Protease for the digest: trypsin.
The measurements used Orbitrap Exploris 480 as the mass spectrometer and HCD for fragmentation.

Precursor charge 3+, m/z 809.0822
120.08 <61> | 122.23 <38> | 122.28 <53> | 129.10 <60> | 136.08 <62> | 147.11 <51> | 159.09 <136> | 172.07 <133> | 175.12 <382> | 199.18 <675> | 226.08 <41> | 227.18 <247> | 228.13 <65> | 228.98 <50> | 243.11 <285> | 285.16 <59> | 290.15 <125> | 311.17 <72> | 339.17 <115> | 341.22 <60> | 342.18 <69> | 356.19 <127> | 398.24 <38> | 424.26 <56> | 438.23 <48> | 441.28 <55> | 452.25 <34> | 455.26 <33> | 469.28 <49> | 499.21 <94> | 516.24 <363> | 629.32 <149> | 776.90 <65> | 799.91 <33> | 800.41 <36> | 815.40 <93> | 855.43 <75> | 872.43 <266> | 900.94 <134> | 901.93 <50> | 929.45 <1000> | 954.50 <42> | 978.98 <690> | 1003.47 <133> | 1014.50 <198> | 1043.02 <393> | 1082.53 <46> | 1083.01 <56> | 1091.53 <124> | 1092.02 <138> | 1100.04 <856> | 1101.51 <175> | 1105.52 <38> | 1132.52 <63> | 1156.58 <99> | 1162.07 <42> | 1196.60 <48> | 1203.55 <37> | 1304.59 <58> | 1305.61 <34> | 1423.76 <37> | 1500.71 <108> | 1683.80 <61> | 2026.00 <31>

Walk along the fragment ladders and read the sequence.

Precursor m/z 809.0822, charge 3+, neutral mass 2424.225 Da.

The y ladder begins at 19.018 (water plus a proton) and is read from the C-terminus:
y1 175.12: +156.10 = R
y2 290.15: +115.03 = D
y4 516.24: +226.09 = possibly E + P
y5 629.32: +113.08 = L/I
y6 815.40: +186.08 = W
y7 872.43: +57.03 = G
y8 1003.47: +131.04 = M
y9 1132.52: +129.05 = E
y10 1203.55: +71.03 = A
y11 1304.59: +101.04 = T
y13 1500.71: +196.12 = possibly P + V
Taking the last y ion from MH+ leaves 924.52 = residues left unassigned

In the b series, reading runs from the N-terminus and begins at a proton (1.007):
b2 227.18: +226.17 = perhaps L/I + L/I
b3 341.22: +114.04 = N
b4 398.24: +57.02 = G
b5 469.28: +71.04 = A

Joining the ladders at b 469.28 and y 1500.71: 456.25 = residues left unassigned

What the steps support is [226.17 Da]NGA[456.25 Da][196.12 Da]TAEMGWL[226.09 Da]DR; they leave the rest open. Each L may be isoleucine.

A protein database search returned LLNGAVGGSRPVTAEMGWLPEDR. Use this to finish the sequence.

226.17 = LL (calculated 226.168)
456.25 = VGGSR (calculated 456.244)
196.12 = PV (calculated 196.121)
226.09 = PE (calculated 226.095)
Calculated mass 2424.222 Da; observed 2424.225 Da.

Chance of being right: 99%
Fragment ions: y17(2+) (929.45), y21(2+) (1100.04), y18(2+) (978.98), a2 (199.18), y20(2+) (1043.02), y1 (175.12), y4 (516.24), internal-NGA (243.11), y7 (872.43), b2 (227.18), y19(2+) (1014.50), y5 (629.32), imm(W) (159.09), y16(2+) (900.94), y8 (1003.47), internal-NG (172.07), internal-LNGA (356.19), y2 (290.15), y21-NH3(2+) (1091.53), y13 (1500.71), y22(2+) (1156.58), y4-NH3 (499.21), y6 (815.40), internal-NGAV (342.18), internal-LN (228.13), y9 (1132.52), b3 (341.22), internal-LNG (285.16), y11 (1304.59), a5 (441.28), b5 (469.28), b4 (398.24), y10 (1203.55), b5-NH3 (452.25)